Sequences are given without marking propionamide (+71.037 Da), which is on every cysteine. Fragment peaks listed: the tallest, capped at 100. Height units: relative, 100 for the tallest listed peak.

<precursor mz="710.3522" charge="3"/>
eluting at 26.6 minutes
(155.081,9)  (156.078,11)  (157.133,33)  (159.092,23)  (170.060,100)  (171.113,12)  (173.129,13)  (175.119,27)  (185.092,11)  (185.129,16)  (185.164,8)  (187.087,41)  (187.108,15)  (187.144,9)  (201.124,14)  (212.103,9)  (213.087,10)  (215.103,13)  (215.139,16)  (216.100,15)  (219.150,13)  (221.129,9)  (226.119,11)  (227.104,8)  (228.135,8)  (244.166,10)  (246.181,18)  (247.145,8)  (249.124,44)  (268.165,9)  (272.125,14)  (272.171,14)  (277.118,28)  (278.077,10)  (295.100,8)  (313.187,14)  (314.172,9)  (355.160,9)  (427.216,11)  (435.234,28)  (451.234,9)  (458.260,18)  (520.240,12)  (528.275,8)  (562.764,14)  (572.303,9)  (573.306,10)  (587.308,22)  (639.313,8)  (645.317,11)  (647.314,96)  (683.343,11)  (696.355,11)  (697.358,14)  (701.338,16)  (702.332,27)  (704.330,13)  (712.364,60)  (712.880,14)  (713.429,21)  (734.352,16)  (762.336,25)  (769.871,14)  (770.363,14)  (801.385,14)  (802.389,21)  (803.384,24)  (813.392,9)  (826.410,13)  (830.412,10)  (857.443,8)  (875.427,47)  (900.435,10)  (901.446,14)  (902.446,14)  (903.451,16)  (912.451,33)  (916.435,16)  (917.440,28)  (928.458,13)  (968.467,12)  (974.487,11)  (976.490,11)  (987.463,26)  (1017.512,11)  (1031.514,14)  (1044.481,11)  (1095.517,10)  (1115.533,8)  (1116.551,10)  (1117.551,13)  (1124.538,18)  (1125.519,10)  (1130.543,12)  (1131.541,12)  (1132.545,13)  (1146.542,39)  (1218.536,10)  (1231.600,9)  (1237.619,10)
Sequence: TPEVTCVVVDVSQENPDVK
How sure: 90%
PTMs: only the fixed ones
Formula: C90H149N23O34S
Theoretical neutral mass: 2128.0358 Da
Error: -0.5 ppm
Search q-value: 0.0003
Labelled peaks: {"a(2)": 171.113, "y(2)": 246.181, "b(4)": 427.216, "y(4)": 458.260, "b(5)": 528.275, "y(5)": 572.303, "y(6)-18": 683.343, "y(6)": 701.338, "b(7)": 801.385, "b(8)": 900.435, "y(16)^2+": 901.446, "y(8)": 916.435, "y(10)": 1130.543, "y(10) isotope": 1131.541, "y(10) 2nd isotope": 1132.545}

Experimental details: For digestion, trypsin was used. Peptides were fragmented with HCD and the spectra were recorded on Orbitrap Exploris 240.